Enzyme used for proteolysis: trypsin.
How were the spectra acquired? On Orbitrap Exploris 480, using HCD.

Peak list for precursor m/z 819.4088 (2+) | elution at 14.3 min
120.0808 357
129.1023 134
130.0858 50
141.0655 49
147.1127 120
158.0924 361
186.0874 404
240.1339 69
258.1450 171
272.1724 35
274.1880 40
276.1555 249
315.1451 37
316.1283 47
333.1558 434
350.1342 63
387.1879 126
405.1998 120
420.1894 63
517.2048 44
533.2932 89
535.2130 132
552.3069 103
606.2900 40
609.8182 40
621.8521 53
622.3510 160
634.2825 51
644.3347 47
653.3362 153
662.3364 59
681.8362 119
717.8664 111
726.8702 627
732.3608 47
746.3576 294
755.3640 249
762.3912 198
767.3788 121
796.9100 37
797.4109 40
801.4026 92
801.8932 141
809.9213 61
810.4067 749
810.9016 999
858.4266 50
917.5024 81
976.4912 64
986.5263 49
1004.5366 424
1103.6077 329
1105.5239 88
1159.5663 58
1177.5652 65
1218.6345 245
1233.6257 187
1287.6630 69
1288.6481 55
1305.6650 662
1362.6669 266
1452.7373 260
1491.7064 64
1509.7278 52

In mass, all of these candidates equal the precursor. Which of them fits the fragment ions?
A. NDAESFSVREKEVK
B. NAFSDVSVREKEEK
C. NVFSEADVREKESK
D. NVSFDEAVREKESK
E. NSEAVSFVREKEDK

NAFSDVSVREKEEK, option B. In terms of matched b and y ions, the counts are 4 for A, 28 for B, 4 for C, 4 for D and 4 for E.

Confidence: very strong
What each peak is: 120.08: Imm-F, 129.10: y(1)-H2O, 130.09: y(1)-NH3, 147.11: y(1), 158.09: a(2), 186.09: b(2), 258.15: y(2)-H2O, 276.16: y(2), 315.15: b(3)-H2O, 316.13: b(3)-NH3, 333.16: b(3), 350.13: int(FSD), 387.19: y(3)-H2O, 405.20: y(3), 420.19: b(4), 517.20: b(5)-H2O, 533.29: y(4), 535.21: b(5), 552.31: y(9)^2, 606.29: a(6), 609.82: y(10)^2, 634.28: b(6), 653.34: y(11)^2, 662.34: y(5), 681.84: b(12)^2, 717.87: y(12)-H2O^2, 726.87: y(12)^2, 746.36: b(13)^2, 762.39: y(13)^2, 801.40: y(6)-NH3, 810.41: precursor-H2O^2, 810.90: precursor-NH3^2, 917.50: y(7), 976.49: b(9), 986.53: y(8)-H2O, 1004.54: y(8), 1103.61: y(9), 1105.52: b(10), 1218.63: y(10), 1233.63: b(11), 1287.66: y(11)-H2O, 1288.65: y(11)-NH3, 1305.67: y(11), 1362.67: b(12), 1452.74: y(12), 1491.71: b(13)